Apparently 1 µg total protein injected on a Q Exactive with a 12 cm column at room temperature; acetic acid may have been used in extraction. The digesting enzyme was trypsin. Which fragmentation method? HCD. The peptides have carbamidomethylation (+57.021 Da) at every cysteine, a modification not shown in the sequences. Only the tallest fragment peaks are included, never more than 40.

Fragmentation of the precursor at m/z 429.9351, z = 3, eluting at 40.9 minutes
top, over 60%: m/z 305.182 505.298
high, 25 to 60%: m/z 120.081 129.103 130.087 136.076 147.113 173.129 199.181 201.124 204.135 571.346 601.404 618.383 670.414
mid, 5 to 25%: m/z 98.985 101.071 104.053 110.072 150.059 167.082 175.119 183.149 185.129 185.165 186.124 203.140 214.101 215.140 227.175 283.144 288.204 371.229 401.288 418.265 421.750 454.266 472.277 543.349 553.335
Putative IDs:
1. KIETVVLSITGK 99%
Calculated mass: 1286.7810 Da | Precursor error: +2.0 ppm | Matched intensity: 58% | Backbone bonds with an ion: 9 of 11 | Measured neutral mass: 1286.783 Da | Stretches of unproven order: K1-E3
Peaks accounted for:
129.10,y1-H2O
130.09,y1-NH3
147.11,y1
186.12,y2-H2O
201.12,y4-NH3++
204.14,y2
215.14,int. IT
305.18,y3
371.23,b3
418.27,y4
454.27,b4-H2O
472.28,b4
505.30,y5
543.35,a5
553.34,b5-H2O
571.35,b5
618.38,y6
670.41,b6